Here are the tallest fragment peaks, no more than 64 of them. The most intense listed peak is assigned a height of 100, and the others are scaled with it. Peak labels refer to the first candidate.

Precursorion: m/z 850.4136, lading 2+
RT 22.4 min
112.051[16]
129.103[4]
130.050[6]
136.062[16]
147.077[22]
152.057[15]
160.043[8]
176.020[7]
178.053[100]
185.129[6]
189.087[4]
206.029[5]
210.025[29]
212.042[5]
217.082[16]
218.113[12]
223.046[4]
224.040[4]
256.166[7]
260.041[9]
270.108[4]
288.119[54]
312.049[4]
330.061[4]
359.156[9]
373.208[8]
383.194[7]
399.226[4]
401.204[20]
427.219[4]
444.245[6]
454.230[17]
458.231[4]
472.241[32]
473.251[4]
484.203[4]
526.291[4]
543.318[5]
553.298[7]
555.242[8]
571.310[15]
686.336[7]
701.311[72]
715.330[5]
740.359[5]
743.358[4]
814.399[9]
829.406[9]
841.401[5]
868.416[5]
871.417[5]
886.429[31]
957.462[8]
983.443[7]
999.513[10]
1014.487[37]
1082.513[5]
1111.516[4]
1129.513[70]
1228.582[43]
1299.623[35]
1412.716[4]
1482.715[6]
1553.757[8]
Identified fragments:
147.077 y1 +Q
218.113 y2 +A
701.311 y7
829.406 y8 +K
886.429 y9 +G
957.462 y10 +A
1014.487 y11 +G
1129.513 y12 +D
1228.582 y13 +V
1299.623 y14 +A
1412.716 y15 +L
217.082 b2 +SE
288.119 b3 +A
401.204 b4 +L
472.241 b5 +A
571.310 b6 +V
686.336 b7 +D
743.358 b8 +G
814.399 b9 +A
871.417 b10 +G
999.513 b11 +K
1482.715 b16
1553.757 b17 +A
130.050 y1-17
868.416 y9-18
270.108 b3-18
383.194 b4-18
454.230 b5-18
553.298 b6-18
189.087 a2
373.208 a4
444.245 a5
543.318 a6
841.401 parent-18^2
185.129 int AL
256.166 int ALA
399.226 int LAVD
484.203 int PGAEE
555.242 int PGAEEA
First choice: SEALAVDGAGKPGAEEAQ
ID confidence: 99%
Other contenders: -
PTMs: none
Monoisotopic mass: 1698.8061 Da
Mass error: +3.9 ppm
Share of listed intensity explained: 69%
Cleavages seen: 12 of 17
Protein's organism: Homo sapiens
Residues whose order the peaks leave open: S1-E2, P12-E16

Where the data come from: The specimen is from Homo sapiens. The sample: genotype: wild type. The proteins underwent trypsin digestion. Acquisition instrument: Orbitrap Exploris 480.